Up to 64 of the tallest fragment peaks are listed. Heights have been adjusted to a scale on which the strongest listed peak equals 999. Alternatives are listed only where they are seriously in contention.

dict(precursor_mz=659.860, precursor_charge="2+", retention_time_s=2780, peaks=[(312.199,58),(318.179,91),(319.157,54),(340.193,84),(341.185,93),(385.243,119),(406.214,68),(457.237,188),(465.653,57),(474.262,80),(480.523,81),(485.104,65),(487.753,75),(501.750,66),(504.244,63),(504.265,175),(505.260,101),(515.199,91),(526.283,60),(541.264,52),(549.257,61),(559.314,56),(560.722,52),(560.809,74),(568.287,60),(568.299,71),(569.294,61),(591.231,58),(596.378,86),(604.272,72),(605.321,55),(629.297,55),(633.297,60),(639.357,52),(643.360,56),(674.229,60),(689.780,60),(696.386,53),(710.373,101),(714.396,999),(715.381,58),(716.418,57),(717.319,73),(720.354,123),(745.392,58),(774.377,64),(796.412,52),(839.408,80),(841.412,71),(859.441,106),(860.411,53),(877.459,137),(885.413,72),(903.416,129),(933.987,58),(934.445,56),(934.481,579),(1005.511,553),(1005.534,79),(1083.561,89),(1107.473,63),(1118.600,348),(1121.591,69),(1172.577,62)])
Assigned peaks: 504.27 is y4+, 714.40 is y6+, 877.46 is y7+, 934.48 is y8+, 1005.53 is y9+, 1118.60 is y10+, 385.24 is b4+, 605.32 is b6+, 696.39 is y6-H2O+, 859.44 is y7-H2O+
Putative IDs:
#1 TVLAGYPIELDK, secure
PTMs: none | Molecular formula: C61H99N13O19 | Calculated monoisotopic mass: 1317.7180 Da

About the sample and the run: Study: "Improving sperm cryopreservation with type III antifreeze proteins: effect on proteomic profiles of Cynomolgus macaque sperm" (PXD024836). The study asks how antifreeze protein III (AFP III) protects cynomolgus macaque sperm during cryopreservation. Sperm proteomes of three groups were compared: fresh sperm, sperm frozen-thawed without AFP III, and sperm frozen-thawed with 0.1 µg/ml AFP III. Conditions of this sample: organism: Macaca fascicularis; material: sperm. The sample was digested using trypsin. MS instrument: timsTOF Pro.